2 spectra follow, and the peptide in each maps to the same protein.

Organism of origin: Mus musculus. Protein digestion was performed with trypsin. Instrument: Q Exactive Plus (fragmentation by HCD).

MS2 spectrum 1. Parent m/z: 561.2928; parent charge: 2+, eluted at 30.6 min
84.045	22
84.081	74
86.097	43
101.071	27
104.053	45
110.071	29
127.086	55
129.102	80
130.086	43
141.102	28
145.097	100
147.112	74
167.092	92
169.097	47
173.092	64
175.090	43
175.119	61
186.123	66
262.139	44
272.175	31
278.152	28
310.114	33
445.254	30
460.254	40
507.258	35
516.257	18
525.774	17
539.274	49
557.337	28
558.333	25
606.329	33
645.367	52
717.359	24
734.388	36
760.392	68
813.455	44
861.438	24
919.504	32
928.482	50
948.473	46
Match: AMK[Carbamidomethyl]QVAGTMK
Assignment confidence: good, 90%
Peak annotations: 129.10 -> y1-H2O; 147.11 -> y1; 84.08 -> imm K-NH3; 104.05 -> imm M; 130.09 -> y1-NH3; 175.09 -> a2; 460.25 -> y8^2; 734.39 -> y7; 507.26 -> y5; 606.33 -> y6; 919.50 -> y8; 278.15 -> y2; 101.07 -> imm Q; 717.36 -> y7-NH3; 84.05 -> imm Q-NH3; 516.26 -> b4; 525.77 -> y9^2

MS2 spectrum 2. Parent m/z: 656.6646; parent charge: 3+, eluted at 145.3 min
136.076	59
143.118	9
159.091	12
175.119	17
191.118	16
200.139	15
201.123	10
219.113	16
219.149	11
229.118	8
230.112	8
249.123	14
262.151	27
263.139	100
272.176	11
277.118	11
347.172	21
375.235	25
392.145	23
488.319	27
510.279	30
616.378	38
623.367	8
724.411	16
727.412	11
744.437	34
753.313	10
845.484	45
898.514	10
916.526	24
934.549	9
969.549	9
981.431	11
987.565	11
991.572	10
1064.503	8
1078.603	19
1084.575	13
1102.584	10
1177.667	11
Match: FAQFGSDLDAATQQLLSR
Assignment confidence: firm, 99%
Peak annotations: 845.48 -> y7; 616.38 -> y5; 744.44 -> y6; 262.15 -> y2; 488.32 -> y4; 375.24 -> y3; 916.53 -> y8; 347.17 -> b3; 175.12 -> y1; 191.12 -> a2; 219.11 -> b2; 1084.58 -> y10-H2O; 727.41 -> y6-NH3; 987.57 -> y9; 981.43 -> b9; 1102.58 -> y10; 201.12 -> internal-LS; 898.51 -> y8-H2O; 969.55 -> y9-H2O; 229.12 -> internal-DL; 230.11 -> internal-TQ

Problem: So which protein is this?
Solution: ATP synthase F(1) complex subunit alpha, mitochondrial (Atp5f1a, Q03265).

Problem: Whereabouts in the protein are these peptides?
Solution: AMKQVAGTMK (425-434), FAQFGSDLDAATQQLLSR (446-463).

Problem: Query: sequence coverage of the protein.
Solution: Covered residues: 28/553 (5%).